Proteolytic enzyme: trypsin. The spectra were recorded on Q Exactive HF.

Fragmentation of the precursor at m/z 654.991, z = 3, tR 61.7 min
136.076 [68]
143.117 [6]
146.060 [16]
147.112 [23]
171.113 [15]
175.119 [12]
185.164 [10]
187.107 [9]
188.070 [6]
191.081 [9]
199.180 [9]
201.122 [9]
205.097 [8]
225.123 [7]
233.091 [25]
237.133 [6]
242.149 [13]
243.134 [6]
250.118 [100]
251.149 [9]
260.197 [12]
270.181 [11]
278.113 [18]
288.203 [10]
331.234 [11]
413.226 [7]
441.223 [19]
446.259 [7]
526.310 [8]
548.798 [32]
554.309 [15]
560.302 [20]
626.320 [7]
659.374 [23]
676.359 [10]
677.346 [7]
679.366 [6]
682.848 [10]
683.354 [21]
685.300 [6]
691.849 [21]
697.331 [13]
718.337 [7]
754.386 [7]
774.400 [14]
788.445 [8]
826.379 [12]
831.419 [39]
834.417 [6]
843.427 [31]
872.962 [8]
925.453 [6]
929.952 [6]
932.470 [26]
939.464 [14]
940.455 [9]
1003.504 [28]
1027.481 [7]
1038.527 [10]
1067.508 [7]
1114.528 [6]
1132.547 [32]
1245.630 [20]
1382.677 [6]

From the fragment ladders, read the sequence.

The 3+ precursor at m/z 654.991 corresponds to a neutral mass of 1961.951 Da.

y ions, from the C-terminus, starting at water plus a proton (19.018):
y1 147.112: +128.094 = K
y2 260.197: +113.085 = L/I
y3 331.234: +71.037 = A
y4 446.259: +115.025 = D
y5 560.302: +114.043 = N
y6 659.374: +99.072 = V
y7 774.400: +115.026 = D
y9 932.470: +158.070 = a gap, perhaps A + S, or G + T
y10 1003.504: +71.034 = A
y12 1245.630: +242.126 = a gap, perhaps E + L/I, or K + N
y13 1382.677: +137.047 = H
MH+ - last y ion: 580.28 = a gap (residues unknown)

b series | from N-terminus | start H+ (1.007):
b2 278.113: +277.106 = a gap, perhaps N + Y
b ion 718.337: +440.224 = a gap (residues unknown)
b ion 831.419: +113.082 = L/I
b ion 1132.547: +301.128 = a gap (residues unknown)

Given the precursor mass, the b ion at 278.113 and the y ion at 1382.677 break bonds that are 303.18 apart: a gap, perhaps F + R
Given the precursor mass, the b ion at 831.419 and the y ion at 1003.504 break bonds that are 129.04 apart: E
Given the precursor mass, the b ion at 1132.547 and the y ion at 932.470 break bonds that are 101.05 apart: T
Given the precursor mass, the b ion at 1132.547 and the y ion at 774.400 break bonds that are 57.02 apart: G

Together the steps give [277.106 Da][303.18 Da]HLEATGDVNDALK, with each open stretch written as its mass. L = Leu or Ile.

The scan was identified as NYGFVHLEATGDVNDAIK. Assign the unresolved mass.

277.106 Da is NY, whose residues add up to 277.106.
303.18 Da is GFV, whose residues add up to 303.158.
Peptide mass: 1961.948 Da (calculated).

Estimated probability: 99%
Fragment assignments: a2 at 250.118, immonium Y at 136.076, b7 at 831.419, b10 at 1132.547, y16(2+) at 843.427, y10 at 1003.504, y9 at 932.470, y6 at 659.374, y1 at 147.112, y13(2+) at 691.849, y12 at 1245.630, y5 at 560.302, GFVH internal at 441.223, b2 at 278.113, y7 at 774.400, y2 at 260.197, y3 at 331.234, y13-H2O(2+) at 682.848, HL internal at 251.149, GF internal at 205.097, b6 at 718.337, LE-H2O internal at 225.123, y4 at 446.259, VH internal at 237.133, y16-H2O(2+) at 834.417, y13 at 1382.677, LE internal at 243.134, b10-H2O at 1114.528